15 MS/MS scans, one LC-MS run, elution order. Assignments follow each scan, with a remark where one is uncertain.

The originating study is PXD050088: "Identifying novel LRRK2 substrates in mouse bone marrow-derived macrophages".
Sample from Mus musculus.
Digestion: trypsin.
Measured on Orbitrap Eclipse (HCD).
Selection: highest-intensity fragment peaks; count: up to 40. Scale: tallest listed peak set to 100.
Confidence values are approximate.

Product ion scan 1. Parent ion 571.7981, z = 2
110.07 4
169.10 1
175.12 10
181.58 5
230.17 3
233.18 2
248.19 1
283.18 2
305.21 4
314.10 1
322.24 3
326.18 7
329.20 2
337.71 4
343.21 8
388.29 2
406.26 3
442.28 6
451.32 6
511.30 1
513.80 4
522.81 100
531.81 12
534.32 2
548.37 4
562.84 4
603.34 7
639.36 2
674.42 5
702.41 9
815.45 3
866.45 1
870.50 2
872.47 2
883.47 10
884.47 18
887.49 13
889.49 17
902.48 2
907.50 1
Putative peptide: (tmtpro)-TQS(ph)VPAR
Certainty: secure, 99%
Chemical formula: C39[13C]7H81N12[15N]2O17P; Monoisotopic mass: 1141.5817 Da; Matched intensity: 55%; Protein: RAS protein activator like-3 (Rasal3, Q8C2K5)
Fragment annotation: 169.10: int. PA | 175.12: y1 | 305.21: tag ion | 326.18: y3-NH3 | 343.21: y3 | 406.26: b1 | 442.28: y4 | 511.30: y5-H3PO4 | 522.81: parent-H3PO4^2 | 534.32: b2 | 603.34: b3-H3PO4 | 639.36: y6-H3PO4 | 702.41: b4-H3PO4 | 870.50: b6-H3PO4

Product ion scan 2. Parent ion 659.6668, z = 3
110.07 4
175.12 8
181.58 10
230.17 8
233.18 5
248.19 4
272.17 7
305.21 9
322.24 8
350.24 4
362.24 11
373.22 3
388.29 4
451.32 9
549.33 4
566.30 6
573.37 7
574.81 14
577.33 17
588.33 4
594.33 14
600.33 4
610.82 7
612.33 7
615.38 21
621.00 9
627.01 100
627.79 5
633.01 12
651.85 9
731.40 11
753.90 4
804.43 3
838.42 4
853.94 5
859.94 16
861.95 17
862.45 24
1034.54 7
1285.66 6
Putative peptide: (tmtpro)-GSQPGPPVERQS(ph)TPR
Certainty: probable, 85%
Competing matches: none of these (outside chance, 15%)
Chemical formula: C74[13C]7H135N24[15N]2O29P; Monoisotopic mass: 1975.9801 Da; Matched intensity: 46%; Protein: Band 4.1-like protein 2 (Epb41l2, O70318)
Fragment annotation: 175.12: y1 | 272.17: y2 | 305.21: tag ion | 362.24: b1 | 373.22: y3 | 549.33: a3 | 574.81: y10-H3PO4^2 | 577.33: b3 | 627.01: parent-H3PO4^3 | 651.85: y12-H3PO4^2 | 731.40: b5 | 753.90: b12-H3PO4^2 | 804.43: b13-H3PO4^2

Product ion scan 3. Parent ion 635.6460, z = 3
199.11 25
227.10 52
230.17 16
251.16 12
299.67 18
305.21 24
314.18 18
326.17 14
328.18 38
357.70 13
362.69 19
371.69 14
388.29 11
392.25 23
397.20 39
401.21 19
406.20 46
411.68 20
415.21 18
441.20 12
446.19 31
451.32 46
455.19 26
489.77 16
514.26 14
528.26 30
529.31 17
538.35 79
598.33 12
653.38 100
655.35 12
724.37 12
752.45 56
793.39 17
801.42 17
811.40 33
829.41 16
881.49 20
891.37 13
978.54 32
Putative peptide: (tmtpro)-SHS(ph)GSSPEVDSK(tmtpro)
Certainty: probable, 95%
Chemical formula: C64[13C]14H128N17[15N]4O31P; Monoisotopic mass: 1903.9174 Da; Matched intensity: 69%; Protein: Serine/arginine repetitive matrix protein 2 (Srrm2, Q8BTI8)
Fragment annotation: 199.11: int. PE-CO | 227.10: int. PE | 299.67: b3-H3PO4^2 | 305.21: tag ion | 326.17: int. PEV | 328.18: b4-H3PO4^2 | 371.69: b5-H3PO4^2 | 392.25: b1 | 411.68: b5-H2O^2 | 415.21: b6-H3PO4^2 | 441.20: int. PEVD | 451.32: y1 | 455.19: b6-H2O^2 | 489.77: y6^2 | 528.26: b8-H3PO4^2 | 529.31: b2 | 538.35: y2 | 598.33: b3-H3PO4 | 653.38: y3 | 655.35: b4-H3PO4 | 752.45: y4 | 829.41: b6-H3PO4 | 881.49: y5 | 978.54: y6

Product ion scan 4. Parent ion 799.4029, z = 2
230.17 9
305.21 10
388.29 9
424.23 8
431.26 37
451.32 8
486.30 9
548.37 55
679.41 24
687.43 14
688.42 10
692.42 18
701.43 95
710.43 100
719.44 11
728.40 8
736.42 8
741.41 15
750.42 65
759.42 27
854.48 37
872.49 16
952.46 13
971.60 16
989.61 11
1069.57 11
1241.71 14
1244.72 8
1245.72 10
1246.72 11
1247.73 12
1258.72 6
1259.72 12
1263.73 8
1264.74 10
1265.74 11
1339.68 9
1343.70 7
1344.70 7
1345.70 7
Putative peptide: (tmtpro)-GS(ph)PRTS(ph)PK(tmtpro)
Certainty: probable, 85%
Competing matches: (tmtpro)-GS(ph)PRT(ph)SPK(tmtpro) (outside chance, 5%)
The peaks do not settle the modification site.
Chemical formula: C50[13C]14H112N14[15N]4O24P2; Monoisotopic mass: 1596.7923 Da; Matched intensity: 29%; Protein: Enhancer of mRNA-decapping protein 4 (Edc4, Q3UJB9)
Fragment annotation (top candidate): 305.21: tag ion | 431.26: b2-H3PO4 | 451.32: y1 | 486.30: y6-H3PO4^2 | 548.37: y2 | 750.42: parent-H3PO4^2 | 952.46: b6-H3PO4 | 971.60: y6-H3PO4 | 1069.57: y6

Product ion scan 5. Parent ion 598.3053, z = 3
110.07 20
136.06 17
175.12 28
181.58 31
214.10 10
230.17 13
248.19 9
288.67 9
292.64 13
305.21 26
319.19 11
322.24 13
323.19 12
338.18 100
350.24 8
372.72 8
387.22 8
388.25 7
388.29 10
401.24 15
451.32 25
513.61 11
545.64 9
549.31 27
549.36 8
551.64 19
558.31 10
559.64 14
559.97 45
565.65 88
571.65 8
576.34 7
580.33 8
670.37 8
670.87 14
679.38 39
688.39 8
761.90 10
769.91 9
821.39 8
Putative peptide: (tmtpro)-RDS(ph)VLAASRDYR
Certainty: secure, 99%
Chemical formula: C66[13C]7H123N22[15N]2O26P; Monoisotopic mass: 1791.8954 Da; Matched intensity: 44%; Protein: Inositol 1,4,5-trisphosphate-gated calcium channel ITPR1 (Itpr1, P11881)
Fragment annotation: 175.12: y1 | 288.67: b2^2 | 305.21: tag ion | 323.19: b3-H3PO4^2 | 338.18: y2 | 372.72: b4-H3PO4^2 | 565.65: parent-H3PO4^3 | 576.34: b2 | 679.38: b10-H3PO4^2 | 821.39: y7-NH3

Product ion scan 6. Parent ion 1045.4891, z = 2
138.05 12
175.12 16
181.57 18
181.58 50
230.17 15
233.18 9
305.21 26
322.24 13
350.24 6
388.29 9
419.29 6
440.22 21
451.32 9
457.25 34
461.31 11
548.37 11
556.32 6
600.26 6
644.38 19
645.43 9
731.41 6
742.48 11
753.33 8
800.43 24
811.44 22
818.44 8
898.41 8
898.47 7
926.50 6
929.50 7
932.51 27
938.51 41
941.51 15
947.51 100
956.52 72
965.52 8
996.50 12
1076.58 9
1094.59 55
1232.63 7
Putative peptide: (tmtpro)-RNS(ph)SS(ph)PVSPASVPGQR
Certainty: favoured, 65%
Competing matches: (tmtpro)-RNSS(ph)S(ph)PVSPASVPGQR (outside chance, 35%)
The peaks do not settle the modification site.
Protein: Probable E3 ubiquitin-protein ligase IRF2BPL (Irf2bpl, Q8K3X4)
Fragment annotation (top candidate): 175.12: y1 | 305.21: tag ion | 440.22: y4-NH3 | 457.25: y4 | 461.31: b1 | 556.32: y5 | 644.38: b3-H3PO4 | 731.41: b4-H3PO4 | 811.44: y8 | 898.41: b5-H3PO4 | 898.47: y9 | 996.50: parent-H3PO4^2 | 1076.58: y11-H2O | 1094.59: y11

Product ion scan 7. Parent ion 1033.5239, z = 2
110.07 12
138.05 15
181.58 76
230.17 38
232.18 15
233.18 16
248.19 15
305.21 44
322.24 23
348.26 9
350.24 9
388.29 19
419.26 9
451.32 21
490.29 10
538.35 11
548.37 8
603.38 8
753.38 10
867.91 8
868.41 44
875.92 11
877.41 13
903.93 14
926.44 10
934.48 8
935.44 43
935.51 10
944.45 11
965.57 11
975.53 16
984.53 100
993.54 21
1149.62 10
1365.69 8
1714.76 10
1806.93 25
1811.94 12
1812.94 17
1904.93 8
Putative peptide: (tmtpro)-NALSEDS(ph)VGRDSK(tmtpro)
Certainty: secure, 98%
Chemical formula: C70[13C]14H143N20[15N]4O33P; Monoisotopic mass: 2065.0338 Da; Matched intensity: 31%; Protein: C5a anaphylatoxin chemotactic receptor 1 (C5ar1, P30993)
Fragment annotation: 305.21: tag ion | 419.26: b1 | 451.32: y1 | 490.29: b2 | 538.35: y2 | 603.38: b3 | 934.48: b6 | 965.57: y6 | 984.53: parent-H3PO4^2 | 1149.62: y8-H3PO4 | 1365.69: y10-H3PO4

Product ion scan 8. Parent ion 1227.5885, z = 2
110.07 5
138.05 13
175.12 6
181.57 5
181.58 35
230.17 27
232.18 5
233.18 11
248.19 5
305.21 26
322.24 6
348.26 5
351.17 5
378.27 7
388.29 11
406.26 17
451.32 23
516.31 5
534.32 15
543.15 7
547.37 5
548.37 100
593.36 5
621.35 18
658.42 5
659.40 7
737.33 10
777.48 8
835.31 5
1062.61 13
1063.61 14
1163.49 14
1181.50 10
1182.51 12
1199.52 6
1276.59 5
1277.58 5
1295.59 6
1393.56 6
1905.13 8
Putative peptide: (tmtpro)-TQSS(ph)SC(cam)EDLPSTTQPK(tmtpro)
Certainty: uncertain, 60%
Competing matches: (tmtpro)-TQSSS(ph)C(cam)EDLPSTTQPK(tmtpro) (outside chance, 35%)
The peaks do not settle the modification site.
Protein: Isoform 3 of Peripheral plasma membrane protein CASK (Cask, O70589-3)
Fragment annotation (top candidate): 305.21: tag ion | 378.27: a1 | 406.26: b1 | 451.32: y1 | 516.31: b2-H2O | 534.32: b2 | 548.37: y2 | 593.36: a3 | 621.35: b3 | 658.42: y3-H2O | 659.40: y3-NH3 | 777.48: y4 | 1062.61: y7 | 1063.61: y7 isotope | 1181.50: b8-H3PO4 | 1182.51: b8-H3PO4 isotope

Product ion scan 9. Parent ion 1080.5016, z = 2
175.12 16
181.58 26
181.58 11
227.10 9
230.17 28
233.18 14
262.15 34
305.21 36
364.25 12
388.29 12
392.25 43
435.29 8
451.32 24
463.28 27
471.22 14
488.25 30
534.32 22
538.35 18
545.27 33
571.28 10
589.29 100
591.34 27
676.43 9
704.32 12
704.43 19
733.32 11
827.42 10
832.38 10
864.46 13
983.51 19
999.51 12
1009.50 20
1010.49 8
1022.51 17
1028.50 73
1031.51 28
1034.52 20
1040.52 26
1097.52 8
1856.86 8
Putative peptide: (tmtpro)-SAAGLC(cam)TS(ph)PVQDTPESR
Certainty: secure, 98%
Chemical formula: C79[13C]7H144N23[15N]2O35PS; Monoisotopic mass: 2158.9891 Da; Matched intensity: 67%; Protein: Pleckstrin homology domain-containing family M member 1 (Plekhm1, Q7TSI1)
Fragment annotation: 175.12: y1 | 227.10: int. PE | 262.15: y2 | 305.21: tag ion | 364.25: a1 | 392.25: b1 | 435.29: a2 | 463.28: b2 | 471.22: y4-NH3 | 488.25: y4 | 534.32: b3 | 571.28: y5-H2O | 589.29: y5 | 591.34: b4 | 676.43: a5 | 704.32: y6 | 704.43: b5 | 832.38: y7 | 864.46: b6 | 1010.49: y9-H2O | 1028.50: y9 | 1031.51: parent-H3PO4^2 | 1034.52: b8-H3PO4 | 1097.52: y10-H3PO4

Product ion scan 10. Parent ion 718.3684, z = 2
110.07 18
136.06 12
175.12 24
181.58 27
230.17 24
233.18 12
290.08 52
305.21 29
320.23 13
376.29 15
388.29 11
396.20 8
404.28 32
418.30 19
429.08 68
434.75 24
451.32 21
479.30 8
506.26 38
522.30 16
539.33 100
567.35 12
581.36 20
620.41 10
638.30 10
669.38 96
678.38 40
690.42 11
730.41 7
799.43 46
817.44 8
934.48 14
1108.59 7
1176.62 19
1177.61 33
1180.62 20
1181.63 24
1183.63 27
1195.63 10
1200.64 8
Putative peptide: (tmtpro)-VYYS(ph)PPVAR
Certainty: secure, 99%
Chemical formula: C58[13C]7H100N13[15N]2O19P; Monoisotopic mass: 1434.7233 Da; Matched intensity: 39%; Protein: Microtubule cross-linking factor 2 (Mtcl2, E1U8D0)
Fragment annotation: 175.12: y1 | 305.21: tag ion | 376.29: a1 | 404.28: b1 | 522.30: y5-NH3 | 539.33: y5 | 567.35: b2 | 669.38: parent-H3PO4^2 | 730.41: b3 | 799.43: b4-H3PO4 | 934.48: y8-H3PO4

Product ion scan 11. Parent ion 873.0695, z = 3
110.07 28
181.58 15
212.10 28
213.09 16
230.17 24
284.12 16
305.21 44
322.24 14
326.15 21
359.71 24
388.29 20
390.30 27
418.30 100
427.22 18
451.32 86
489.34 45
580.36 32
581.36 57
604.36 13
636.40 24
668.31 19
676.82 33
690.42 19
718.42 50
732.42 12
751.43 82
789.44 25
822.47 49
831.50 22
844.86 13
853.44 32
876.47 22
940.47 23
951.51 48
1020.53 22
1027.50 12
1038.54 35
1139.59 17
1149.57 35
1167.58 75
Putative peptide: (tmtpro)-IAFDAESEPNNSSGS(ph)M(ox)EK(tmtpro)
Certainty: probable, 95%
Chemical formula: C94[13C]14H172N23[15N]4O43PS; Monoisotopic mass: 2616.1912 Da; Matched intensity: 68%; Protein: Engulfment and cell motility protein 1 (Elmo1, Q8BPU7)
Fragment annotation: 212.10: int. PN | 305.21: tag ion | 326.15: int. PNN | 390.30: a1 | 418.30: b1 | 427.22: y5-H3PO4^2 | 451.32: y1 | 489.34: b2 | 580.36: y2 | 636.40: b3 | 676.82: y10-H3PO4^2 | 751.43: b4 | 822.47: b5 | 853.44: y5-H3PO4 | 940.47: y6-H3PO4 | 951.51: b6 | 1020.53: b7-H2O | 1027.50: y7-H3PO4 | 1038.54: b7 | 1139.59: a8 | 1149.57: b8-H2O | 1167.58: b8

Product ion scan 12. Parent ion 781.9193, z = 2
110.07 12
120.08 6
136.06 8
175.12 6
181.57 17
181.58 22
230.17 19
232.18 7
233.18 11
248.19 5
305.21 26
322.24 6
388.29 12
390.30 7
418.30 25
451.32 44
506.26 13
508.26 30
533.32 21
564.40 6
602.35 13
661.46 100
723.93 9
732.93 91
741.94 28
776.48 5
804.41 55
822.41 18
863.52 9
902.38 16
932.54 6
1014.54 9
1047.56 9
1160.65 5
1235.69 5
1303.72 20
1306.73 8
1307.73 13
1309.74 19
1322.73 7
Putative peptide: (tmtpro)-LDS(ph)SDPLK(tmtpro)
Certainty: secure, 98%
Chemical formula: C53[13C]14H114N11[15N]4O24P; Monoisotopic mass: 1561.8250 Da; Matched intensity: 59%; Protein: Epidermal growth factor receptor substrate 15 (Eps15, P42567)
Fragment annotation: 305.21: tag ion | 390.30: a1 | 418.30: b1 | 451.32: y1 | 533.32: b2 | 564.40: y2 | 602.35: b3-H3PO4 | 661.46: y3 | 732.93: parent-H3PO4^2 | 776.48: y4 | 804.41: b5-H3PO4 | 863.52: y5 | 902.38: b5 | 932.54: y6-H3PO4 | 1014.54: b7-H3PO4 | 1047.56: y7-H3PO4

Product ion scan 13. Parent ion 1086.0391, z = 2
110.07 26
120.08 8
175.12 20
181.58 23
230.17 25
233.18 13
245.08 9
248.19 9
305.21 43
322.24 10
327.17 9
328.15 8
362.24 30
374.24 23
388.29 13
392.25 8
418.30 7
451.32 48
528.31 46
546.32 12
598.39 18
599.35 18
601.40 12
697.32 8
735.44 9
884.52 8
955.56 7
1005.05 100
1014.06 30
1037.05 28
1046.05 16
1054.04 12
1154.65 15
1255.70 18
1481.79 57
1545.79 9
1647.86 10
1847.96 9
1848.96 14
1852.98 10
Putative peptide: (tmtpro)-GPS(ph)PETGAAAM(ox)AESIIIR
Certainty: uncertain, 55%
Competing matches: none of these (uncertain, 45%)
Fragment annotation: 175.12: y1 | 305.21: tag ion | 362.24: b1 | 528.31: b3-H3PO4 | 601.40: y5 | 884.52: y8-CH4SO | 955.56: y9-CH4SO | 1037.05: parent-H3PO4^2 | 1054.04: parent-CH4SO^2 | 1154.65: y12-CH4SO | 1255.70: y13-CH4SO | 1481.79: y15-CH4SO | 1545.79: y15

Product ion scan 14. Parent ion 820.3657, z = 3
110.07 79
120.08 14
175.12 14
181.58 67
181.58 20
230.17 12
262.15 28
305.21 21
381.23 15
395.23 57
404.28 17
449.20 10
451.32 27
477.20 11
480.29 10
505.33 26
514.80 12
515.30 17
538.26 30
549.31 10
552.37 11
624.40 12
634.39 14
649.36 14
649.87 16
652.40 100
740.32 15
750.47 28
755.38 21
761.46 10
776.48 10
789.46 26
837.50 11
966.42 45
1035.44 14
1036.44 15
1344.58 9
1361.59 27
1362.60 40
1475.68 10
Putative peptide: (tmtpro)-VTFHIGS(ph)SIS(ph)PESDFESR
Certainty: probable, 90%
Chemical formula: C95[13C]7H158N24[15N]2O40P2; Monoisotopic mass: 2458.0779 Da; Matched intensity: 59%; Protein: Folliculin-interacting protein 2 (Fnip2, Q80TD3)
Fragment annotation: 110.07: immonium H | 120.08: immonium F | 175.12: y1 | 262.15: y2 | 305.21: tag ion | 395.23: b4^2 | 404.28: b1 | 480.29: b6^2 | 505.33: b2 | 514.80: b7-H3PO4^2 | 538.26: y4 | 624.40: a3 | 634.39: b3-H2O | 652.40: b3 | 740.32: y6 | 761.46: a4 | 789.46: b4 | 966.42: y8 | 1035.44: y9-H3PO4 | 1036.44: y9-H3PO4 isotope

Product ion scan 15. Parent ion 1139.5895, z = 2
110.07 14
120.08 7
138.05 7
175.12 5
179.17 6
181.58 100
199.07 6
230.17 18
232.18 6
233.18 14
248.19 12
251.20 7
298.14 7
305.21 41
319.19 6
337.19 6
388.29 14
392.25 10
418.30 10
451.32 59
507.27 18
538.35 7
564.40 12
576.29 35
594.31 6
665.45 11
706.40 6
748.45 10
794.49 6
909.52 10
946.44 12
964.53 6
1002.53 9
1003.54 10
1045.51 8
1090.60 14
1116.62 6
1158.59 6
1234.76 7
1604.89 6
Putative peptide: (tmtpro)-SDS(ph)PTGDVLLDETLK(tmtpro)
Certainty: favoured, 75%
Competing matches: (tmtpro)-SDSPT(ph)GDVLLDETLK(tmtpro) (outside chance, 25%)
The peaks do not settle the modification site.
Protein: Golgi phosphoprotein 3-like (Golph3l, Q8R088)
Fragment annotation (top candidate): 305.21: tag ion | 392.25: b1 | 451.32: y1 | 507.27: b2 | 564.40: y2 | 576.29: b3-H3PO4 | 665.45: y3 | 794.49: y4 | 909.52: y5 | 946.44: b7-H3PO4 | 1045.51: b8-H3PO4 | 1090.60: parent-H3PO4^2 | 1158.59: b9-H3PO4 | 1234.76: y8 | 1604.89: y12